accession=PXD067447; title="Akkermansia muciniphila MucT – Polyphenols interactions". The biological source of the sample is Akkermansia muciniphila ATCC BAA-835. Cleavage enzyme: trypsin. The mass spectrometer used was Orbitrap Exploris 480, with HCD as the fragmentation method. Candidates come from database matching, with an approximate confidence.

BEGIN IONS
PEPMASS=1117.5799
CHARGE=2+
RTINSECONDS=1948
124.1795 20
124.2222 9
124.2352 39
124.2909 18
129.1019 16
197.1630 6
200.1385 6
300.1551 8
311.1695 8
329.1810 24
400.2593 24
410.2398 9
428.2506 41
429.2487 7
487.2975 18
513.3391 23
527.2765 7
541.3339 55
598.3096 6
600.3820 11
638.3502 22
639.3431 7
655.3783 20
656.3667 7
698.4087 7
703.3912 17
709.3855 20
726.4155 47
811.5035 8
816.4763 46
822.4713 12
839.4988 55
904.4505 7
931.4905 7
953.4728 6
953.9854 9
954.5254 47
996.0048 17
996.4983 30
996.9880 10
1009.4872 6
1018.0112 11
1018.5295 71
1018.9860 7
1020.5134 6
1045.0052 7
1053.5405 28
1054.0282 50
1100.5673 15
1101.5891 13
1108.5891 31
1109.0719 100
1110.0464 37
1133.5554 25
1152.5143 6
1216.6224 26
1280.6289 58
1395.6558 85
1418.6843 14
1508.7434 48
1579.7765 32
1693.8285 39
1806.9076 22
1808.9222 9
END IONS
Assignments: y3 +RPK at 400.2593, y4 +S at 487.2975, y5 +I at 600.3820, y6 +C at 703.3912, y7 +L at 816.4763, y8 +D at 931.4905, y9 +S at 1018.5295, y10 +D at 1133.5554, y11 +F at 1280.6289, y12 +D at 1395.6558, y13 +I at 1508.7434, y14 +A at 1579.7765, y15 +N at 1693.8285, y16 +L at 1806.9076, y18++ +EV at 1018.0112, y19++ +A at 1053.5405, b2 +KA at 200.1385, b3 +E at 329.1810, b4 +V at 428.2506, b5 +L at 541.3339, b6 +N at 655.3783, b7 +A at 726.4155, b8 +I at 839.4988, b9 +D at 954.5254, b10 +F at 1101.5891, b11 +D at 1216.6224, b13 +SD at 1418.6843, b18++ at 996.0048, y1-H2O at 129.1019, y18-NH3++ at 1009.4872, y19-NH3++ at 1045.0052, b3-H2O at 311.1695, b4-H2O at 410.2398, b6-NH3 at 638.3502, b7-NH3 at 709.3855, b8-NH3 at 822.4713, a5 at 513.3391, a8 at 811.5035, parent-NH3++ at 1109.0719, internal AEV at 300.1551, b18++ M+1 at 996.4983
Match: KAEVLNAIDFDSDLCISRPK (99%)
Modified residues: none
Bonds covered: 18 of 19
Residues whose order the peaks leave open: P19-K20